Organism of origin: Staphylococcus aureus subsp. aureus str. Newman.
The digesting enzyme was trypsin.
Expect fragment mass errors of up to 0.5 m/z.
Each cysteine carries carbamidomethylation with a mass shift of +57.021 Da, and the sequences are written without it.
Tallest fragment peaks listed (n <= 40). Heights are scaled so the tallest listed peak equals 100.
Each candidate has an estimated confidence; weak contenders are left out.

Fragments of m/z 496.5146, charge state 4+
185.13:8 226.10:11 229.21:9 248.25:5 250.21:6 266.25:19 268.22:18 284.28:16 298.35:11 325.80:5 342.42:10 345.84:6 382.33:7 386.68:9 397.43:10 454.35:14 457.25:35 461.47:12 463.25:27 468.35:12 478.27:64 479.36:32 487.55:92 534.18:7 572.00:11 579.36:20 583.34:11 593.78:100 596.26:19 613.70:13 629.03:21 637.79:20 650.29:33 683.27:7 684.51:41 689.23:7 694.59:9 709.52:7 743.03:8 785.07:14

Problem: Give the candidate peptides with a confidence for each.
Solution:
1. DK[+8.0142]NDDIVHQILTEGLEK[+8.0142] (prob. 99%)

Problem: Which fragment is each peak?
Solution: 593.78: b10^2 | 684.51: y6 | 650.29: b11^2 | 463.25: b4-H2O | 629.03: y11-H2O^2 | 579.36: b5-NH3 or y10-H2O^2 | 637.79: y11^2 | 596.26: b5 | 266.25: y2-H2O | 284.28: y2 | 454.35: y4 | 785.07: b14-H2O^2 | 583.34: y5 | 397.43: y3 | 694.59: y12^2 | 743.03: y13-H2O^2 | 709.52: b6

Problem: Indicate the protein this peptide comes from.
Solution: Uncharacterized hydrolase SAV2581 (SAV2581, Q99R57), residues 142 to 158.

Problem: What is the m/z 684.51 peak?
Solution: m/z 684.51 = y6; the last 6 residues (TEGLEK), charge 1+.

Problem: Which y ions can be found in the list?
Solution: y2, y3, y4, y5, y6, y11 and y12.

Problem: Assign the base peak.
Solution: mz=593.78; ion=b10^2; description=the first 10 residues (DKNDDIVHQI), charge 2+